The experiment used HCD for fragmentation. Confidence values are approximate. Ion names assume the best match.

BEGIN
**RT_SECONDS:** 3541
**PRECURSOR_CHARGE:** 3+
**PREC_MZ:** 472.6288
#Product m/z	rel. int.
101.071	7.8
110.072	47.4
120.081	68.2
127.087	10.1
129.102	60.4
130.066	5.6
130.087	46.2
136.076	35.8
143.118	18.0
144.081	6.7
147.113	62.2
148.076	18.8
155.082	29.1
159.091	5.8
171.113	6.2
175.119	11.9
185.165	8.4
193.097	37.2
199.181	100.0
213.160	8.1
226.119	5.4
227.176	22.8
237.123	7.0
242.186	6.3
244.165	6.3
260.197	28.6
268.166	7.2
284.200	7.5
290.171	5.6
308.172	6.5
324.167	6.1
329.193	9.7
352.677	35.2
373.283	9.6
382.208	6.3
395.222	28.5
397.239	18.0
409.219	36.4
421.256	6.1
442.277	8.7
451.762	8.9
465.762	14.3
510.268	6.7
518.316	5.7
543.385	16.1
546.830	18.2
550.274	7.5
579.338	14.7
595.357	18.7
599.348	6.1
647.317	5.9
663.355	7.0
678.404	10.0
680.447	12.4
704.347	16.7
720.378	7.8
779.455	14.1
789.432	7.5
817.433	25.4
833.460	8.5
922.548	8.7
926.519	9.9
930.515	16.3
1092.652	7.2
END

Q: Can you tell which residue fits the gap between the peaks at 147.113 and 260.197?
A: Delta = 113.084; match: leucine or isoleucine (L/I) (residue mass 113.084).

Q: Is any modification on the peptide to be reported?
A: Nope.

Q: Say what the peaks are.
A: 147.11 [y1+ +K], 260.20 [y2+ +L], 373.28 [y3+ +I], 543.39 [y5+ +GI], 680.45 [y6+ +H], 922.55 [y8+ +NQ], 518.32 [y9++ +L], 1092.65 [y10+ +G], 546.83 [y10++], 595.36 [y11++ +P], 397.24 [y11+++], 227.18 [b2+ +LL], 930.52 [b9+], 465.76 [b9++], 129.10 [y1-H2O+], 130.09 [y1-NH3+], 242.19 [y2-H2O+], 199.18 [a2+], 268.17 [internal LPG], 308.17 [internal HGI], 382.21 [internal PGLN], 421.26 [internal HGII], 510.27 [internal PGLNQ], 101.07 [Imm-Q], 110.07 [Imm-H]

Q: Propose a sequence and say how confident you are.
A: LLPGLNQHGIILK
ID confidence: 0.99
Competing matches: n/a